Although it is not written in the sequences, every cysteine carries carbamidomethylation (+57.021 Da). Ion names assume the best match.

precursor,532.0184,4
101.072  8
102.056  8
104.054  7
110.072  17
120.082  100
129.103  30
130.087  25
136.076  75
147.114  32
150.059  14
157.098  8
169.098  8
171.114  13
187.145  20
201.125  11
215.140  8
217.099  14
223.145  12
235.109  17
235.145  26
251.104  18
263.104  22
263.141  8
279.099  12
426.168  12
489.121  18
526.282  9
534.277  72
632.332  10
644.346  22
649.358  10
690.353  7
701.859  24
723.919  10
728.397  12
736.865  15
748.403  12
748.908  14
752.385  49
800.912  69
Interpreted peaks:
m/z 147.114: y1 +K
m/z 644.346: y10^2
m/z 701.859: y11^2 +D
m/z 752.385: y12^2 +T
m/z 800.912: y13^2 +P
m/z 534.277: y13^3
m/z 263.104: b2 +FD
m/z 426.168: b3 +Y
m/z 129.103: y1-18
m/z 130.087: y1-17
m/z 235.109: a2
m/z 235.145: internal YV-28
m/z 251.104: internal DY-28
m/z 263.141: internal YV
m/z 279.099: internal DY
m/z 102.056: imm. E
m/z 120.082: imm. F
m/z 136.076: imm. Y
Possible peptides: {"FDYVPTDTTPRDRWVEK": "fairly high, 90%"}
Chemical formula: C96H141N25O30
Mass error: +7.9 ppm
Matched intensity: 71%
Bonds covered: 7 of 16
Protein match: ATPase MORC2 (MORC2, Q9Y6X9)
Species: Homo sapiens
Precursor neutral mass: 2124.044 Da
Stretches of unproven order: F1-D2, T8-E16

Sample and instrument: Species: Homo sapiens. Sample conditions: method: Q Exactive, LC-MS/MS. Protein cleavage by trypsin. The peptide ions were fragmented by HCD.